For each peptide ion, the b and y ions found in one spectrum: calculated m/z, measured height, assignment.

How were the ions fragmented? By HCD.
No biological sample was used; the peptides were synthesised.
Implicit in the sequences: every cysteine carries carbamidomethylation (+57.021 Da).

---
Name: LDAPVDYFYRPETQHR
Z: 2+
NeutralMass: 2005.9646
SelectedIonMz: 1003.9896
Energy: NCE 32
mz: [175.12,229.12,300.16,397.21,440.24,541.28,543.78,611.30,617.31,698.84,756.35,767.38,774.37,854.42,889.93,921.44,947.45,1086.54,1240.60,1337.65,1396.68,1466.70,1695.80,1832.86]
relInt: [23,3,2,1,1,8,1,1,2,54,2,13,1,5,100,1,1,1,3,1,1,2,1,3]
assignment: ["y1","b2","b3","b4","y3","y4","y8(2+)","b6","y9(2+)","y10(2+)","y11(2+)","y6","b7","y13(2+)","y14(2+)","b8","y15(2+)","y8","b10","b11","y10","b12","b14","b15"]

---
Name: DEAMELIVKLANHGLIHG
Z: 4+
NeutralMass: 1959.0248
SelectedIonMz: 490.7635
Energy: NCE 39
mz: [213.10,245.08,316.11,317.18,326.18,409.72,439.27,466.26,496.29,530.31,579.84,633.35,636.38,747.39,757.45,818.43,931.51,1158.67]
relInt: [100,79,14,12,16,6,4,13,25,33,22,15,11,10,7,19,27,9]
assignment: ["y2","b2","b3","y6(2+)","y3","y8(2+)","y4","y9(2+)","y5","y10(2+)","y11(2+)","y6","y12(2+)","y7","y14(2+)","y8","y9","y11"]

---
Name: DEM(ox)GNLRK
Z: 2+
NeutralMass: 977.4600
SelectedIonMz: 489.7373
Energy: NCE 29
mz: [147.11,245.08,303.21,367.70,432.22,587.36,734.40]
relInt: [15,57,11,80,51,100,63]
assignment: ["y1","b2","y2","y6(2+)","y7(2+)","y5","y6"]

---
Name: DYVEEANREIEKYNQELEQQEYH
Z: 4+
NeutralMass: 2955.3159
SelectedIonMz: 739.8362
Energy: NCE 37
mz: [156.08,279.10,319.14,378.17,448.18,576.24,610.28,704.30,738.85,817.38,820.38,833.34,860.39,946.43,1075.47,1106.47]
relInt: [100,38,25,4,8,4,2,4,3,4,2,8,2,7,3,2]
assignment: ["y1","b2","y2","b3","y3","y4","b10(2+)","y5","b12(2+)","y19(3+)","b13(2+)","y6","y20(3+)","y7","y8","b9"]

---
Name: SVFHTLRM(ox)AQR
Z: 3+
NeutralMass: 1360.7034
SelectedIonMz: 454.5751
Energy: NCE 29
mz: [175.12,187.11,303.18,334.18,339.18,374.21,395.72,421.24,446.25,471.24,514.77,521.25,530.27,572.28,588.31,637.84]
relInt: [6,22,1,1,1,2,4,1,27,1,33,2,1,1,100,2]
assignment: ["y1","b2","y2","b3","y5(2+)","y3","y6(2+)","b7(2+)","y7(2+)","b4","y8(2+)","y4","b9(2+)","b5","y9(2+)","y10(2+)"]

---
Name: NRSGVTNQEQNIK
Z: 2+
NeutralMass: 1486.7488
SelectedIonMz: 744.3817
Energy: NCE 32
mz: [147.11,260.20,271.15,358.18,365.19,374.24,415.20,429.21,493.74,502.30,514.27,557.77,614.79,631.34,671.33,687.36,729.36,759.40,857.42,873.44,974.49,986.47,1114.52,1130.58,1217.61,1228.57,1341.65]
relInt: [57,39,25,8,3,37,7,10,23,20,50,30,68,12,44,4,40,10,43,8,19,100,53,3,17,86,30]
assignment: ["y1","y2","b2","b3","b7(2+)","y3","b4","b8(2+)","b9(2+)","y4","b5","b10(2+)","b11(2+)","y5","b12(2+)","y12(2+)","b7","y6","b8","y7","y8","b9","b10","y10","y11","b11","b12"]

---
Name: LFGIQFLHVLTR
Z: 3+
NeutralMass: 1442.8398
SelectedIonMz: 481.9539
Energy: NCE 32
mz: [175.12,261.16,276.17,313.19,318.18,369.73,389.25,443.27,488.32,507.30,559.32,563.84,592.35,625.38,665.89,706.39,738.46,885.53,1013.59,1126.67,1183.69]
relInt: [13,23,12,19,17,6,28,14,38,32,6,14,97,100,39,2,64,85,44,3,2]
assignment: ["y1","b2","y2","y5(2+)","b3","y6(2+)","y3","y7(2+)","y4","y8(2+)","b5","y9(2+)","y10(2+)","y5","y11(2+)","b6","y6","y7","y8","y9","y10"]

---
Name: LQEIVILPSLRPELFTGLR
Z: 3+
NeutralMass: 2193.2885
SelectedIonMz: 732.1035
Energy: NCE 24
mz: [242.15,371.19,484.28,583.34,693.40,696.43,749.94,806.48,809.51,856.02,912.56,977.08,1041.11]
relInt: [45,32,14,10,42,6,29,60,4,76,40,100,2]
assignment: ["b2","b3","b4","b5","y12(2+)","b6","y13(2+)","y14(2+)","b7","y15(2+)","y16(2+)","y17(2+)","y18(2+)"]